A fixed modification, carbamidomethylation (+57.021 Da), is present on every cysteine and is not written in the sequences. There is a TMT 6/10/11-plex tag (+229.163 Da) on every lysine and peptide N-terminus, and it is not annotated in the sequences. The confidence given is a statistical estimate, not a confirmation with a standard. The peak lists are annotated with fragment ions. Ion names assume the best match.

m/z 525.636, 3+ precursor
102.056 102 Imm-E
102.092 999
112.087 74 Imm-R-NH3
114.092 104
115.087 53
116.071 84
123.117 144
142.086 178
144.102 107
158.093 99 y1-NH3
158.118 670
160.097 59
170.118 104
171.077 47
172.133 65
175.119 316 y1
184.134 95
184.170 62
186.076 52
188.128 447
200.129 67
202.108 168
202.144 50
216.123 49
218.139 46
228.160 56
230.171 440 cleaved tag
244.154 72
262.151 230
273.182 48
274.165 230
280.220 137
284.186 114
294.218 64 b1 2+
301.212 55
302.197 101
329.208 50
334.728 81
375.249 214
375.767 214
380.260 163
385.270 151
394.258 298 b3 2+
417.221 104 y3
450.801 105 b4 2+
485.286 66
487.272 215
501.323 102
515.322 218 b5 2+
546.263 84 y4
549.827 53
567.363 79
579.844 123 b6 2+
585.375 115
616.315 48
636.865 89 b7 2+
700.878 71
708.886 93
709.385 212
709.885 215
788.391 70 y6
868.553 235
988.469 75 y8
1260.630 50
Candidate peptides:
* KAELEENQR - firm, 99%
Calculated mass: 1573.8830 Da; Intensity explained: 24%; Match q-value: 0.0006; From protein: Transcriptional regulator ATRX (Atrx, Q61687); Organism: Mus musculus

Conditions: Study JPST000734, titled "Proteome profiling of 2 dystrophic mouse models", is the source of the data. Sample: Mus musculus. Sample conditions: strain: C57BL/6 background; material: tibialis anterior muscle; health: mixed: healthy and Duchenne muscular dystrophy models; time: 16 weeks of age; multiplexed genotypes: wild type, mdx, mdx52 (3 mice each); fraction: IEF fraction 72. Enzyme used for proteolysis: trypsin. Instrument used: Q Exactive. Fragmentation used: HCD.